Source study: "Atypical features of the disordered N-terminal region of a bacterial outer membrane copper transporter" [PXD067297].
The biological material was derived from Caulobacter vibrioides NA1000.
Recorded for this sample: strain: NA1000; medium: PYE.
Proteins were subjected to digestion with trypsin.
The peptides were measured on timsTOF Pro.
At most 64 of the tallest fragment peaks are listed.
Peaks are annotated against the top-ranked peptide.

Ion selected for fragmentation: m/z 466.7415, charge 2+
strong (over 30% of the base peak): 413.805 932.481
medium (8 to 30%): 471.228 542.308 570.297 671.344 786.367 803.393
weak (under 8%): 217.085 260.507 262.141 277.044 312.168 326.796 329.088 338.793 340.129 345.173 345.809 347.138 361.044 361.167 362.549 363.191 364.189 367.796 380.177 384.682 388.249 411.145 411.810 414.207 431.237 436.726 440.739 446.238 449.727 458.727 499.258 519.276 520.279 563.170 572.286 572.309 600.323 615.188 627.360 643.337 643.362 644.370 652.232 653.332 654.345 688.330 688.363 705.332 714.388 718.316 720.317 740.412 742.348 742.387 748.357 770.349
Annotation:
mz,ion
262.14,y2 +DK
519.28,y5 +GVT
705.33,y7 +GE
414.21,b4
471.23,b5 +G
570.30,b6 +V
671.34,b7 +T
786.37,b8 +D
345.17,y3-H2O
653.33,b7-H2O
384.68,b8-H2O(2+)
932.48,parent
Rank 1: ARGEGVTDK
Certainty: 0.99
PTMs: none | Chemical formula: C37H65N13O15 | Precursor error: -4.1 ppm | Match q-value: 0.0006